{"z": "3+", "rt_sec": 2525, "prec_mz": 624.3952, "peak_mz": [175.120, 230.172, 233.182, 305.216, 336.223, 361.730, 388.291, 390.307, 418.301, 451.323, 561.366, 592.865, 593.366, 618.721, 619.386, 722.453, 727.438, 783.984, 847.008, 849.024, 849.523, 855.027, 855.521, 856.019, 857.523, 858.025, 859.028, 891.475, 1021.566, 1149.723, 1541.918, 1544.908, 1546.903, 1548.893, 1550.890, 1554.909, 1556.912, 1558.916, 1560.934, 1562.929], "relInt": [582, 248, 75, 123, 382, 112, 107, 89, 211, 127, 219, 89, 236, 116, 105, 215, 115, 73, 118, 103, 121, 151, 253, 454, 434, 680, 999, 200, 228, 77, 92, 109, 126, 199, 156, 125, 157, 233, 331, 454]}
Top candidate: (+304.21)-LK(+304.21)PSDK(+304.21)DR (0.95)
Formula: C64[13C]21H146N16[15N]6O23
Bond coverage: 4 of 7
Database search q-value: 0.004
From protein: Protein kinase C alpha type (Prkca, P20444)
Protein positions: 231-238
Species: Mus musculus
Fragment ions:
175.120: y1
305.216: cleaved tag
361.730: y3++
390.307: a1
418.301: b1
618.721: p-NH3+++
722.453: y3
727.438: y7++
849.024: b7++
849.523: b7++ iso1
1021.566: y6
1149.723: b5

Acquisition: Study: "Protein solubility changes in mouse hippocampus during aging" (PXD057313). Sample from Mus musculus. The proteins underwent trypsin digestion. The instrument was Orbitrap Exploris 480, and the fragmentation method was HCD.